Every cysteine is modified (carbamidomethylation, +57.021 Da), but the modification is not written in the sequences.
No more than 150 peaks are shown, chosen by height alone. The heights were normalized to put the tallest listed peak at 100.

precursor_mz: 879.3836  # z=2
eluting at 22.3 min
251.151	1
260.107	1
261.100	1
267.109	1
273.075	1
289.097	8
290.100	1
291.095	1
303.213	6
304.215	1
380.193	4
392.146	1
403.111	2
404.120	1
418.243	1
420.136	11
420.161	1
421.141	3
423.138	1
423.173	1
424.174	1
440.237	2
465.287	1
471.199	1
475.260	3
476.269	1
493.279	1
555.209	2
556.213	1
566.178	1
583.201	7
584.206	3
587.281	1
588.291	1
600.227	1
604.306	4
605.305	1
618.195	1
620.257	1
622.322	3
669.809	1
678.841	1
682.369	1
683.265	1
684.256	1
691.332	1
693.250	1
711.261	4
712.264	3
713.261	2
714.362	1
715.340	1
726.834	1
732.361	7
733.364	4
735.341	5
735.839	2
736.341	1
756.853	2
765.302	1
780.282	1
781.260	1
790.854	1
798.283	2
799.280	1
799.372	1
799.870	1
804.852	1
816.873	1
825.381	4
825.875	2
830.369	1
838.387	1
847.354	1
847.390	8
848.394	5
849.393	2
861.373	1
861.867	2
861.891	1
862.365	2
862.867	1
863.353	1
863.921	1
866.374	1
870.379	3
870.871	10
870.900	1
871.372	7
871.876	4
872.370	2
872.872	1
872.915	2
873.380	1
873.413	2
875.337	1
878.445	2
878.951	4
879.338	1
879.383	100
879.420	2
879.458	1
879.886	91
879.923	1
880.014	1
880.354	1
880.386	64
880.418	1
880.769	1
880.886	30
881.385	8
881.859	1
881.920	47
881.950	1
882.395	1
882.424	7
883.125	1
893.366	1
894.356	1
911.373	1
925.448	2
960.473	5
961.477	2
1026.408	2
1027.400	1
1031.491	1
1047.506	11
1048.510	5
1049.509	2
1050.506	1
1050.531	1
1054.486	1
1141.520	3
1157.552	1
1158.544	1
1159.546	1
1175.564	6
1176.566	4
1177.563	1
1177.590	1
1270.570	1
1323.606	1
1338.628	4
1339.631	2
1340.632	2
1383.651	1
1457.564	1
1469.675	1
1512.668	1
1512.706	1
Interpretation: CQMYQSIDQEGDK[+27.9949]K
How sure: 75%
Runners-up: something unlisted, 25%
Neutral mass: 1756.753 Da
Fragment assignments: 260.107 -> internal QM; 261.100 -> a(2); 289.097 -> b(2); 290.100 -> b(2) 13C; 392.146 -> a(3); 403.111 -> b(3)-NH3; 420.136 -> b(3); 421.141 -> b(3) 13C; 423.173 -> internal QMY; 424.174 -> internal QMY 13C; 475.260 -> y(4); 476.269 -> y(4) 13C; 555.209 -> a(4); 556.213 -> a(4) 13C; 566.178 -> b(4)-NH3; 583.201 -> b(4); 584.206 -> b(4) 13C; 587.281 -> y(5)-NH3; 588.291 -> y(10)(2+); 604.306 -> y(5); 605.305 -> y(5) 13C; 669.809 -> y(11)(2+); 683.265 -> a(5); 693.250 -> b(5)-H2O; 711.261 -> b(5); 712.264 -> b(5) 13C; 713.261 -> b(5) 13C2; 714.362 -> y(6)-H2O; 715.340 -> y(6)-NH3; 726.834 -> y(12)-NH3(2+); 732.361 -> y(6); 733.364 -> y(6) 13C; 735.341 -> y(12)(2+); 735.839 -> y(12)(2+) 13C; 736.341 -> y(12)(2+) 13C2; 780.282 -> b(6)-H2O; 781.260 -> b(6)-NH3; 790.854 -> y(13)-NH3(2+); 798.283 -> b(6); 799.280 -> b(6) 13C; 799.372 -> y(13)(2+); 799.870 -> y(13)(2+) 13C; 830.369 -> y(7)-NH3; 847.390 -> y(7); 848.394 -> y(7) 13C; 849.393 -> y(7) 13C2; 870.379 -> parent-H2O(2+); 870.871 -> parent-NH3(2+); 871.372 -> parent-NH3(2+) 13C; 871.876 -> parent-NH3(2+) 13C2; 872.370 -> parent-NH3(2+) 13C3; 879.383 -> parent(2+); 879.886 -> parent(2+) 13C; 893.366 -> b(7)-H2O; 894.356 -> b(7)-NH3; 911.373 -> b(7); 960.473 -> y(8); 961.477 -> y(8) 13C; 1026.408 -> b(8); 1047.506 -> y(9); 1048.510 -> y(9) 13C; 1049.509 -> y(9) 13C2; 1050.506 -> y(9) 13C3; 1157.552 -> y(10)-H2O; 1158.544 -> y(10)-NH3; 1159.546 -> y(10)-NH3 13C; 1175.564 -> y(10); 1176.566 -> y(10) 13C; 1177.563 -> y(10) 13C2; 1338.628 -> y(11); 1339.631 -> y(11) 13C; 1340.632 -> y(11) 13C2; 1469.675 -> y(12)

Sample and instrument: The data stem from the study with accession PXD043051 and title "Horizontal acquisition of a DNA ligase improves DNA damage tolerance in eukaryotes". Taxonomy: Adineta vaga. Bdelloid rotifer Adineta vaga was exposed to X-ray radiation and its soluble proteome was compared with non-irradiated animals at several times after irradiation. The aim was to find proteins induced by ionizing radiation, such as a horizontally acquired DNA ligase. Experimental condition: material: whole animal soluble protein extract. The digest was prepared with trypsin. Data were collected on timsTOF Pro.